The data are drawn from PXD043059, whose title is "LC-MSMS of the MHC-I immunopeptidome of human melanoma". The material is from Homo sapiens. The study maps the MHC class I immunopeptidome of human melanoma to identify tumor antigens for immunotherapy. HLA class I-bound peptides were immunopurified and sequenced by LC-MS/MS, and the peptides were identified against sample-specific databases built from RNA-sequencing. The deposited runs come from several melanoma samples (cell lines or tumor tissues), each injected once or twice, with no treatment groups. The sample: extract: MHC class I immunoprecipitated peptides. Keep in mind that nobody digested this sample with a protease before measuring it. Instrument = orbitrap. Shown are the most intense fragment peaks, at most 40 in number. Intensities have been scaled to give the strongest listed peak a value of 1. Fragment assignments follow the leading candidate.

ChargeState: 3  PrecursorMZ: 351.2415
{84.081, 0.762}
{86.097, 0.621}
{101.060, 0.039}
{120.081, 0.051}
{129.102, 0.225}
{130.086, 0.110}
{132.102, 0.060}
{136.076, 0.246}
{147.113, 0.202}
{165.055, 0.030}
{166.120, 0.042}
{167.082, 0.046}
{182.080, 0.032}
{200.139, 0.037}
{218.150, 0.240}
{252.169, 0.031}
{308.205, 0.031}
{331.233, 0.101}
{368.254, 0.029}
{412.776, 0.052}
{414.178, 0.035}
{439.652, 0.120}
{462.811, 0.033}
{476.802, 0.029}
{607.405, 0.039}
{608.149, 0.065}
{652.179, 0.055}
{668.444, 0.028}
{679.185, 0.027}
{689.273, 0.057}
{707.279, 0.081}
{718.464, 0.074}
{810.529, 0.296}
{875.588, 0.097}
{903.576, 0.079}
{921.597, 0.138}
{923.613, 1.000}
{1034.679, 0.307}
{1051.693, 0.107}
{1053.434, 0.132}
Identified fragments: 132.102 (y1), 668.444 (y6), 412.776 (y7++), 923.613 (y8), 368.254 (b6-NH3++), 903.576 (b8-NH3), 84.081 (Imm-K-NH3), 86.097 (Imm-L/I)
Top candidate: KVRVLRPAL
Chance of being right: 99%
Competing matches: none close
Modifications: none; Chemical formula: C48H90N16O10; Monoisotopic mass: 1050.7026 Da; Error: +0.1 ppm; Share of listed intensity explained: 45%; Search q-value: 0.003; From protein: E3 ubiquitin-protein transferase RMND5A (RMND5A, Q9H871); Measured neutral mass: 1050.703 Da; Residues the ladder does not order: V4-A8